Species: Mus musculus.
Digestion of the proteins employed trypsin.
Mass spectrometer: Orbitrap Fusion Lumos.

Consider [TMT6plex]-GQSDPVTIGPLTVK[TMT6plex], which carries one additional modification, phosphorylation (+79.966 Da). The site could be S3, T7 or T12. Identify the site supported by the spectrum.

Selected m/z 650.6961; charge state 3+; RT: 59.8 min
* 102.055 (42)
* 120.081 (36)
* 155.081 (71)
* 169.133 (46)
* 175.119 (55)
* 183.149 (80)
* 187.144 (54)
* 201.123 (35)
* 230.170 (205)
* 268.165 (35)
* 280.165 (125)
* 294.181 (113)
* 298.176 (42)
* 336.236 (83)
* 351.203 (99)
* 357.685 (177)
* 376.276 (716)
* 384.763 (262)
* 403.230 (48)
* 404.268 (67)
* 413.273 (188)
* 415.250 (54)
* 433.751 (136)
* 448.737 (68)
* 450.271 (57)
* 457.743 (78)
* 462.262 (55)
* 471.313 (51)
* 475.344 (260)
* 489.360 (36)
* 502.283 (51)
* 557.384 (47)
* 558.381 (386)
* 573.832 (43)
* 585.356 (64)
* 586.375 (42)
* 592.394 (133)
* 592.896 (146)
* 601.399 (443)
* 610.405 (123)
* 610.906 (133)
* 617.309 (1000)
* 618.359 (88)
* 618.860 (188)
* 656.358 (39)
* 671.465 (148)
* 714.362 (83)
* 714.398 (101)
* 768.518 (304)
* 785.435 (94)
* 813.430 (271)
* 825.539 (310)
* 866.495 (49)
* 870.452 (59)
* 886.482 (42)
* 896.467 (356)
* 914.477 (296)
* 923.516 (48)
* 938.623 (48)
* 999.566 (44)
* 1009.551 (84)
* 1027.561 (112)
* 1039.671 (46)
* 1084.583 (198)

The evidence from y5^2 at 433.751, b7 at 914.477 and b9 at 1084.583 fits T12 and not T7. The assignment to T12 agrees with b4 at 617.309, b6 at 813.430 and b7 at 914.477, while the assignment to S3 does not. Site = T12; peptide = [TMT6plex]-GQSDPVTIGPLT[Phospho]VK[TMT6plex].

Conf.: 99%
Annotation: y1 at 376.276, y2 at 475.344, y3 at 656.358, y5 at 866.495, y5^2 at 433.751, y6 at 923.516, y6^2 at 462.262, y9^2 at 618.860, b2 at 415.250, b3 at 502.283, b4 at 617.309, b5 at 714.362, b6 at 813.430, b7 at 914.477, b8 at 1027.561, b9 at 1084.583, y3-H3PO4 at 558.381, y4-H3PO4 at 671.465, y4-H3PO4^2 at 336.236, y5-H3PO4 at 768.518, y5-H3PO4^2 at 384.763, y6-H3PO4 at 825.539, y6-H3PO4^2 at 413.273, y7-H3PO4 at 938.623, y8-H3PO4 at 1039.671, b7-H2O at 896.467, b8-H2O at 1009.551, a6 at 785.435, a7 at 886.482, a8 at 999.566, internal GP at 155.081, internal VT at 201.123, internal IGP at 268.165, internal PVT-H2O at 280.165, internal PVT at 298.176, tag ion at 230.170